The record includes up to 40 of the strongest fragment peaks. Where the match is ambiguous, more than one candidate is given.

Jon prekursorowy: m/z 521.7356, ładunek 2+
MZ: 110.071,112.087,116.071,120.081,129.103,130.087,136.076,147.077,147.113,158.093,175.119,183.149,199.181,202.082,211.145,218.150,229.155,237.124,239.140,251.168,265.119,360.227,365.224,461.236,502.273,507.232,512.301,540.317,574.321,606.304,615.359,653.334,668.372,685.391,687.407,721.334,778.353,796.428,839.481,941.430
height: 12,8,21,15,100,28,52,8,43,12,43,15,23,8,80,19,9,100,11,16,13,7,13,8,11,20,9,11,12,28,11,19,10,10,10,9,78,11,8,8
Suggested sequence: TYGDVATGCR
Estimated probability: 99%
Modifications: none
Theoretical neutral mass: 1041.4549 Da
Explained intensity: 39%
Backbone bonds with an ion: 5 of 9
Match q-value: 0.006
Protein: Laminin subunit beta-3 (LAMB3, Q13751)
Protein positions: 523-532
Species: Homo sapiens
Precursor neutral mass: 1041.457 Da
Residues the ladder does not order: T1-Y2, A6-C9
Interpreted peaks: 175.119 y1 +R, 507.232 y5, 606.304 y6 +V, 721.334 y7 +D, 778.353 y8 +G, 265.119 b2 +TY, 158.093 y1-NH3, 237.124 a2, 112.087 imm R-NH3, 136.076 imm Y

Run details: The sample material stems from Homo sapiens. The sample: material: integrin adhesion complexes from keratinocytes; time: 72 h culture; extract: DTBP-crosslinked integrin adhesion complex isolation, in-gel trypsin digestion. Proteins were subjected to digestion with trypsin. Mass spectrometer: Q Exactive HF.